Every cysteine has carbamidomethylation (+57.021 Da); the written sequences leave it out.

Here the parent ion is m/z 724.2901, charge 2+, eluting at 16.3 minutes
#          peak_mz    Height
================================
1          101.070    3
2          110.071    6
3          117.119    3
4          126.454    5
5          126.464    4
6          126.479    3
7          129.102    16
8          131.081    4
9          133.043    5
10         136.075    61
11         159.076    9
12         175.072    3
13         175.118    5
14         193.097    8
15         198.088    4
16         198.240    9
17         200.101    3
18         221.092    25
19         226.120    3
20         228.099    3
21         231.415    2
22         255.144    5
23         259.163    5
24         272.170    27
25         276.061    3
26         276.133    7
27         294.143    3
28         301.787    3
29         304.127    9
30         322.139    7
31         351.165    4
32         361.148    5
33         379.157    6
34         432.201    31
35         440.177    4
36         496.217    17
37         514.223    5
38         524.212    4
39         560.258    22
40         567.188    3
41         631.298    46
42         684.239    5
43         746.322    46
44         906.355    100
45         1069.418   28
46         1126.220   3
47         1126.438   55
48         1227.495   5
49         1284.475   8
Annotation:
- 175.118: y1
- 272.170: y2
- 432.201: y3
- 560.258: y4
- 631.298: y5
- 746.322: y6
- 906.355: y7
- 1069.418: y8
- 1126.438: y9
- 1227.495: y10
- 221.092: b2
- 322.139: b3
- 379.157: b4
- 255.144: y2-NH3
- 304.127: b3-H2O
- 361.148: b4-H2O
- 524.212: b5-H2O
- 684.239: b6-H2O
- 193.097: a2
- 294.143: a3
- 351.165: a4
- 131.081: int. GT-CO
- 159.076: int. GT
- 200.101: int. AQ
- 101.070: imm. Q
- 133.043: imm. C(cam)
- 136.075: imm. Y
First choice: YGTGYCDAQCPR
Probability correct: 99%
Modifications: only the fixed ones | Mass error: +0.0 ppm | Explained intensity: 82% | Cleavages seen: 10 of 11

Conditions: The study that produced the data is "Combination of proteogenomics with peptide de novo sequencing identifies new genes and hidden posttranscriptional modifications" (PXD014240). Sample from Sordaria macrospora. Experimental condition: strain: R19027 (wild type); genotype: wild type; genome: PRJNA391581; material: mycelium; time: 7 days; medium: BMM liquid medium; method: trypsin digestion, pH 8. Protease for the digest: trypsin.